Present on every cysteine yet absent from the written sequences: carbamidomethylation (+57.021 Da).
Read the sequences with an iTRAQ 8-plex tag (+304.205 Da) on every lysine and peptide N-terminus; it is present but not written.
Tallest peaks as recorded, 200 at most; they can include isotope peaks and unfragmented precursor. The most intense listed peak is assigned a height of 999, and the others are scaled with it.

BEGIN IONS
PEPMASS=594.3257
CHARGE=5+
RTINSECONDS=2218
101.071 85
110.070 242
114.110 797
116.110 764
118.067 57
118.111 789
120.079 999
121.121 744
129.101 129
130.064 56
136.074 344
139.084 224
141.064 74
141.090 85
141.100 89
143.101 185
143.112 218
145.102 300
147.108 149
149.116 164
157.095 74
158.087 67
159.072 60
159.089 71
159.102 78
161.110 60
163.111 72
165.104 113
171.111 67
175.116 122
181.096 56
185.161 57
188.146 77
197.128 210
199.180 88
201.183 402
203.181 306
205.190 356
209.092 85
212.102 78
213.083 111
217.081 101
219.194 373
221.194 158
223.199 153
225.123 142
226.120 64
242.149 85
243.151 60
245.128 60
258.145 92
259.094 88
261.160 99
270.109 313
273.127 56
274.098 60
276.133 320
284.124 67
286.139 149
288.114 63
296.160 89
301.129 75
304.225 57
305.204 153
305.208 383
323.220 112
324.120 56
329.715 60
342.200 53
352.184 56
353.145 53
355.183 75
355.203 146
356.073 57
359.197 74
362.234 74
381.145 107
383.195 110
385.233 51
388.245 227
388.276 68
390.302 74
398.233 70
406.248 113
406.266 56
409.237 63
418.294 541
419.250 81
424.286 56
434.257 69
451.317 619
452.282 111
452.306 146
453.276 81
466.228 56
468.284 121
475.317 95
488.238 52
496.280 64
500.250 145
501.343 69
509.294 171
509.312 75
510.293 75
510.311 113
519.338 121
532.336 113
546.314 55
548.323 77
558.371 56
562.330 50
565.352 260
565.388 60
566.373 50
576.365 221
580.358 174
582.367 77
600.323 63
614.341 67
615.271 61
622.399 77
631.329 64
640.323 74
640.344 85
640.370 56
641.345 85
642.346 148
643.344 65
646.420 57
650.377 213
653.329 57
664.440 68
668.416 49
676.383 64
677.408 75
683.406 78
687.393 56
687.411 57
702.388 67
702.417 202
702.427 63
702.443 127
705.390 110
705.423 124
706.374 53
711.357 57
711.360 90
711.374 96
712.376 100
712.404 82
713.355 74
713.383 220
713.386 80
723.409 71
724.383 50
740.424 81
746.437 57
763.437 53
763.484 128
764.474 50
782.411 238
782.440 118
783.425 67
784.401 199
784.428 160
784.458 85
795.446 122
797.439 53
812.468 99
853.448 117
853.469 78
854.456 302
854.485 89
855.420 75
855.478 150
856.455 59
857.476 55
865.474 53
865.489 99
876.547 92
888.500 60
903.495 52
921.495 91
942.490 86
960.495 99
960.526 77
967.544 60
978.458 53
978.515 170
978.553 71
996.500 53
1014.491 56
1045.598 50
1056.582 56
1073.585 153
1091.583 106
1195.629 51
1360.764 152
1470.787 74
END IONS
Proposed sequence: LTGETDGIFQIQPDGLLYHNK, 0.99
Modifications: only the fixed ones
Chemical formula: C120[13C]14H211N33[15N]2O40
Precursor error: -1.4 ppm
Bond coverage: 12 of 20
Taxon: Felis catus
Neutral mass: 2966.592 Da
Residues the ladder does not order: E4-D6, F9-Q12, P13-L16
Explained peaks: 101.07 = imm. Q; 110.07 = imm. H; 114.11 = reporter ion; 116.11 = reporter ion; 118.11 = reporter ion; 121.12 = reporter ion; 136.07 = imm. Y; 270.11 = PDG internal; 286.14 = DGI internal; 383.20 = PDGL internal; 390.30 = a1; 418.29 = b1; 451.32 = y1; 519.34 = b2; 548.32 = y2-17; 565.35 = y2; 576.37 = b3; 687.39 = b4-18; 702.42 = y3; 865.49 = y4; 921.50 = b6; 960.50 = b7-18; 978.52 = b7; 978.55 = y5; 1073.59 = b8-18; 1091.58 = b8; 1360.76 = y9; 1470.79 = y10-18

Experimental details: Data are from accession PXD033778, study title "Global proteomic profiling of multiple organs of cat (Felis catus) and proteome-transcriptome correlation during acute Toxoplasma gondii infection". The biological source of the sample is Felis catus. Sample details: time: 7 days post-infection. Digested with trypsin. MS/MS acquired on TripleTOF 5600.